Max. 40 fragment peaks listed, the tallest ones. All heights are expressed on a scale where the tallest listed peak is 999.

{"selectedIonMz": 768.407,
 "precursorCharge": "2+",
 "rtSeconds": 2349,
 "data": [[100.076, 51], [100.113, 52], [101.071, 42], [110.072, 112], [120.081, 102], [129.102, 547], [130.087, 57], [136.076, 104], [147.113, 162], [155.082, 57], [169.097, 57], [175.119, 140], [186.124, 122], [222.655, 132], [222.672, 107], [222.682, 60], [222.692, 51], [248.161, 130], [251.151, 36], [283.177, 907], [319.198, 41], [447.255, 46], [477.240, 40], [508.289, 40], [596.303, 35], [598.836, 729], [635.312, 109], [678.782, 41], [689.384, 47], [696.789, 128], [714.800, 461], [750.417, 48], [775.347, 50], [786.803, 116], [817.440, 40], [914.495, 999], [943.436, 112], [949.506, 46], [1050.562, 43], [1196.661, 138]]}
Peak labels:
147.113	y1 +K
248.161	y2 +T
319.198	y3 +A
447.255	y4 +Q
689.384	y6 +LE
817.440	y7 +Q
914.495	y8 +P
1196.661	y11 +PGK
598.836	y11(2+)
129.102	y1-H2O
130.087	y1-NH3
283.177	internal-PGK
508.289	internal-PGKPQ
596.303	internal-PQLEQ
101.071	Q immonium
Suggested sequence: [Gln->pyro-Glu]-QEVPGKPQLEQATK - very strong, 99%
Modifications: cyclisation to pyroglutamate on the N-terminus
Elemental formula: C67H110N18O23
Monoisotopic mass: 1534.7991 Da
Share of listed intensity explained: 62%
Backbone bonds with an ion: 8 of 13
Protein match: LETM1 domain-containing protein LETM2, mitochondrial (LETM2, Q2VYF4)
Organism: Homo sapiens
Neutral mass: 1534.799 Da

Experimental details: The sample was obtained from Homo sapiens. Experimental condition: material: kidney tissue; method: LC-MS/MS, Q Exactive HF. Fragmentation used: HCD.